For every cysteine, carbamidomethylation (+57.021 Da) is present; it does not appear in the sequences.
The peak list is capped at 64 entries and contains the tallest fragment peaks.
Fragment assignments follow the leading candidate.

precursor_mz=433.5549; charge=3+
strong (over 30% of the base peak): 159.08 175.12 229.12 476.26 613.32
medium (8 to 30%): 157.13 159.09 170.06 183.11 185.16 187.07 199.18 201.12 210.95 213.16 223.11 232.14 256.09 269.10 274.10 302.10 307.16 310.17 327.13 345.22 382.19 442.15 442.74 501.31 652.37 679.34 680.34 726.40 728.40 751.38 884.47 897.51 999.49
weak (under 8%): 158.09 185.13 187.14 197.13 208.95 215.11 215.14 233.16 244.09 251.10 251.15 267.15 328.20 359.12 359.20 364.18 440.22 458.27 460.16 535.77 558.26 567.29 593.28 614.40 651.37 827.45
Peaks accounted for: 175.12: y1; 232.14: y2; 345.22: y3; 476.26: y4; 613.32: y5; 307.16: y5^2+; 726.40: y6; 827.45: y7; 884.47: y8; 442.74: y8^2+; 999.49: y9; 535.77: y10^2+; 593.28: y11^2+; 229.12: b2; 158.09: y1-NH3; 215.11: y2-NH3; 328.20: y3-NH3; 201.12: a2; 159.08: internal-GT; 187.07: internal-DA; 187.14: internal-TI-CO; 197.13: internal-TI-H2O; 215.14: internal-TI; 244.09: internal-ADG; 251.15: internal-IH; 256.09: internal-DGT-H2O; 269.10: internal-HM; 274.10: internal-DGT; 302.10: internal-DAD; 359.12: internal-DADG; 382.19: internal-IHM
Peptide: IDADGTIHMIGR (0.99)
Mods: none | Precursor error: -1.5 ppm | Stretches of unproven order: none

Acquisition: enzyme=trypsin. Instrument for these spectra: Q Exactive.